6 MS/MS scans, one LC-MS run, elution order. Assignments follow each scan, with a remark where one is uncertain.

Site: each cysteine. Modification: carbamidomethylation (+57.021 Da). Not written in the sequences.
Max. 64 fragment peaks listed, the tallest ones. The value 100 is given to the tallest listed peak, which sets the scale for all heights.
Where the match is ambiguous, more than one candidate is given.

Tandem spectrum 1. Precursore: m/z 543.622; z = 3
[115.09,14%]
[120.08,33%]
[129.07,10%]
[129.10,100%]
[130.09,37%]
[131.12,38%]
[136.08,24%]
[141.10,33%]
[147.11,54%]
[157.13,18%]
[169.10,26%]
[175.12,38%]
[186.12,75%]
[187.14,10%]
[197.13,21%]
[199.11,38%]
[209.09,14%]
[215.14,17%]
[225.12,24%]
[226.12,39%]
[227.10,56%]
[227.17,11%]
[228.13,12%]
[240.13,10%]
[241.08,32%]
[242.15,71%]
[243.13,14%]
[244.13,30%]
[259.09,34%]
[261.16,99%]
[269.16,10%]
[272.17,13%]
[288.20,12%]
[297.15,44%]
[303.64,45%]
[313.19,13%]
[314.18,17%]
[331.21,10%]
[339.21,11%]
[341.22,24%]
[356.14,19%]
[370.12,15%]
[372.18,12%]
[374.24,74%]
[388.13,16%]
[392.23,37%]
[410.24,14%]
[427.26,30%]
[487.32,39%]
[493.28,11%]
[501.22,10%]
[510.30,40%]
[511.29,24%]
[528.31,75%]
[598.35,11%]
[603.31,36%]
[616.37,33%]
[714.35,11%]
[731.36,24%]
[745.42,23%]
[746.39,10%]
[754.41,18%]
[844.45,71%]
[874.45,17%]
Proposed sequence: KGGLGGKM[Oxidation]NSGPPGLGGK via the M+1 peak - 80%; anything else - 20%
Peak annotations: 129.10 y1-H2O; 130.09 y1-NH3; 147.11 y1; 169.10 b2-NH3; 186.12 b2; 226.12 b3-NH3; 228.13 internal GGL; 244.13 y3-NH3; 261.16 y3; 313.19 y7^2+; 339.21 b4-NH3; 374.24 y4; 511.29 y6-NH3; 528.31 y6

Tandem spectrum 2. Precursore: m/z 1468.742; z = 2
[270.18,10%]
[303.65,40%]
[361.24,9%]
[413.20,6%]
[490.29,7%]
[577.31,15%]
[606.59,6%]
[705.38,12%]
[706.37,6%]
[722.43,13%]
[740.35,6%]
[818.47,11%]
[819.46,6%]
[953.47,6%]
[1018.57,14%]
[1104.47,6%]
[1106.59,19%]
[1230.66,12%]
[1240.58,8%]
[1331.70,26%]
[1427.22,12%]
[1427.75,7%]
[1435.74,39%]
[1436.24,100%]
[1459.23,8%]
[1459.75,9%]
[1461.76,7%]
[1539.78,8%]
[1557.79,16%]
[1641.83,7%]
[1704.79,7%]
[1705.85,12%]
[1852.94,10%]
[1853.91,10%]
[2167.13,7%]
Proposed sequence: VVAAPQRPGTEPQPEM[Oxidation]PDTVLQSETLK via the M+2 peak - 90%
PTMs: oxidation on M16
Theoretical neutral mass: 2933.4804 Da
Protein's organism: Homo sapiens
Order taken from the database: V1-A3, A4-R7, P8-E11, P12-Q13, P14-E15, P17-D18, T19-V20, T25-K27
Peak annotations: 270.18 b3; 361.24 y3; 413.20 internal PDTV; 490.29 y4; 577.31 y5; 705.38 y6; 706.37 b14-NH3^2+; 722.43 b7; 818.47 y7; 1018.57 y9; 1106.59 b11; 1230.66 y11; 1331.70 b13; 1435.74 parent-CH4SO^2+; 1436.24 parent-CH4SO^2+ isotope; 1459.23 parent-NH3^2+; 1539.78 b15-H2O; 1557.79 b15

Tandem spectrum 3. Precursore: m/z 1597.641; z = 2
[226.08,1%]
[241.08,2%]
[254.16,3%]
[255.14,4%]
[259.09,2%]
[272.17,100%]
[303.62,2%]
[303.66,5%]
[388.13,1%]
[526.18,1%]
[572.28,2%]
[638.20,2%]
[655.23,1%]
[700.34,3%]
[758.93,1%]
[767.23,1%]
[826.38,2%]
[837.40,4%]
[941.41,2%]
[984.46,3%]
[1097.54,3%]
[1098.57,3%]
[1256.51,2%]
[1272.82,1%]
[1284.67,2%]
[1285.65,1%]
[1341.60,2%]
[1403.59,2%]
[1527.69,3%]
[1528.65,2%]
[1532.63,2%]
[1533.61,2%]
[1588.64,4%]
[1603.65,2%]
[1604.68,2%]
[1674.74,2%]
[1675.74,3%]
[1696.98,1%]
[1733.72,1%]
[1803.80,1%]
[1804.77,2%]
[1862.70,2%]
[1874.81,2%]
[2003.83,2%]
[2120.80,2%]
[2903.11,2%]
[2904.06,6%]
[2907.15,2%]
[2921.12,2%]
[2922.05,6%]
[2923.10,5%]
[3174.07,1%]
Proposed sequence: ENENGEEEEEEAEFGEEDLFHQQGDPR via the M+2 peak - 90%
PTMs: none
Theoretical neutral mass: 3191.2712 Da
Protein's organism: Homo sapiens
Order taken from the database: E1-E11, G15-E16, E17-D18, Q23-D25, P26-R27
Peak annotations: 226.08 b2-H2O; 241.08 internal EE-H2O; 254.16 y2-H2O; 255.14 y2-NH3; 259.09 internal EE; 272.17 y2; 526.18 b5-H2O; 572.28 y5; 655.23 b6-H2O; 700.34 y6; 837.40 y7; 984.46 y8; 1097.54 y9; 1341.60 y11; 1527.69 y13; 1674.74 y14; 1675.74 y14 isotope; 1803.80 y15; 1874.81 y16; 2903.11 b25-H2O; 2904.06 b25-NH3; 2921.12 b25

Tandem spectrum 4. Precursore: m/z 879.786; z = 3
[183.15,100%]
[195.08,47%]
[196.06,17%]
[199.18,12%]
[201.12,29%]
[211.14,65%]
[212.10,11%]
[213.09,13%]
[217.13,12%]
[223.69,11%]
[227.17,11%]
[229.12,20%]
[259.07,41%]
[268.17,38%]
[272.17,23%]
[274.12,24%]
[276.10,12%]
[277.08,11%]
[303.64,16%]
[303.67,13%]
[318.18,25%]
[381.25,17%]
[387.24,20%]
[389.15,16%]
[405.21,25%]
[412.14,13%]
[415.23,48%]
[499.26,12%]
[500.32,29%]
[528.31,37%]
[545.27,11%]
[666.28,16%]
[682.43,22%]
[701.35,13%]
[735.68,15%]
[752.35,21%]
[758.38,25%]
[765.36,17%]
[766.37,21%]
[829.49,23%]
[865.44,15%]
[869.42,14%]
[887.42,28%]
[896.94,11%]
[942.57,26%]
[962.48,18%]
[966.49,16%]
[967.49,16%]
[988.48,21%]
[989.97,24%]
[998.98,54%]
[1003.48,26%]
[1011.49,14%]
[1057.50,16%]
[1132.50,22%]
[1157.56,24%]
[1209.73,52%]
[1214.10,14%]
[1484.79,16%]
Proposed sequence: IPIGFIPLGETSSLSHTLFAESGNK plus a sodium ion in place of a proton (+21.982 Da), site not determined - 40%; anything else - 60%
Peak annotations: 183.15 a2; 211.14 b2; 268.17 internal PIG; 318.18 internal IGF; 381.25 b4; 405.21 y4; 415.23 internal PIGF; 499.26 internal HTLF; 500.32 a5; 528.31 b5; 752.35 y7; 865.44 y8; 966.49 y9; 967.49 y9 isotope; 989.97 y19-H2O^2+; 998.98 y19^2+; 1157.56 y22^2+; 1214.10 y23^2+

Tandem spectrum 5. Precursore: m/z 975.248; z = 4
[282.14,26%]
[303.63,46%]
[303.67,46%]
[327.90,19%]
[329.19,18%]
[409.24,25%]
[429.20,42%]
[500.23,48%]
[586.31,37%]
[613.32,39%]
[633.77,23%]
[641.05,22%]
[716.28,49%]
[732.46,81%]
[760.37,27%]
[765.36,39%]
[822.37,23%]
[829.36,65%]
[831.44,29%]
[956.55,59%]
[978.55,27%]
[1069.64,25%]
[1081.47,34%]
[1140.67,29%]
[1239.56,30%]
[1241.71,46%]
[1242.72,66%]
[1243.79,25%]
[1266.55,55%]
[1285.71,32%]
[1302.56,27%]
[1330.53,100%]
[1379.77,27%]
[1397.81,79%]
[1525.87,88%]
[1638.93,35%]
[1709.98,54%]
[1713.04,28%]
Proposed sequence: RM[Oxidation]D[Dehydrated]GGSGGLGSGDNAPTTEALFVALGAGVTALSHPLLYVK - 30%; RM[Oxidation]DGGS[Dehydrated]GGLGSGDNAPTTEALFVALGAGVTALSHPLLYVK - 5%; anything else - 65%
Peak annotations under the best match: 409.24 y3; 429.20 internal PTTE; 500.23 internal PTTEA; 613.32 internal PTTEAL; 716.28 b8; 732.46 y6; 765.36 b9-CH4SO; 829.36 b9; 956.55 y8; 978.55 y19^2+; 1069.64 y9; 1140.67 y10; 1241.71 y11; 1242.72 y11 isotope; 1266.55 b15-CH4SO; 1330.53 b15; 1397.81 y13; 1525.87 y15; 1638.93 y16; 1709.98 y17

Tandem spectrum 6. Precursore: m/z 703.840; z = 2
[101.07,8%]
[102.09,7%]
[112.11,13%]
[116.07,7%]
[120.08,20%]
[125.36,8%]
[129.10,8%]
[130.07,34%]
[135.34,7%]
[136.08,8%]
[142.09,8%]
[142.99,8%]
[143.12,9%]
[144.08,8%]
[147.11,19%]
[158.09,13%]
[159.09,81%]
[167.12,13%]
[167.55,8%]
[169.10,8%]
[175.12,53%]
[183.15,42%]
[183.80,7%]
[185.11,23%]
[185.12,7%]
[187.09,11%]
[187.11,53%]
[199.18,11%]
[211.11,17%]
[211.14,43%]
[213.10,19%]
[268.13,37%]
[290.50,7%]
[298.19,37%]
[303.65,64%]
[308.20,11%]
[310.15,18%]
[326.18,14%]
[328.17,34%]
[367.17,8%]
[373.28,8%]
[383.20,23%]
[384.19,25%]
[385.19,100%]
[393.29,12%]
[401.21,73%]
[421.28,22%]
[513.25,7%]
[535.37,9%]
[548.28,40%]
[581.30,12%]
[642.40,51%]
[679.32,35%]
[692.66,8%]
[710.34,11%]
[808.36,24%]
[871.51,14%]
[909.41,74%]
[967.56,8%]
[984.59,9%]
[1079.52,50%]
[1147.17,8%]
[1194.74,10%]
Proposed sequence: [Formyl]-LWGLTEMFPER - 85%; anything else - 15%
PTMs: formylation on the N-terminus
Theoretical neutral mass: 1405.6700 Da
Protein's organism: Homo sapiens
Order taken from the database: P9-E10
Peak annotations: 120.08 imm F; 142.09 b1; 158.09 y1-NH3; 159.09 imm W; 175.12 y1; 310.15 b2-H2O; 328.17 b2; 367.17 b3-H2O; 383.20 y3-H2O; 384.19 y3-NH3; 385.19 b3; 401.21 y3; 548.28 y4; 581.30 b5-H2O; 679.32 y5; 808.36 y6; 909.41 y7; 1079.52 y9

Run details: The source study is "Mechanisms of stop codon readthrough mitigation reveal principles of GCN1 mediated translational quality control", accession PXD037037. Species in the dataset: Caenorhabditis elegans and Homo sapiens. The protein sample was treated with trypsin for digestion. Instrument = Q Exactive HF; fragmentation = HCD.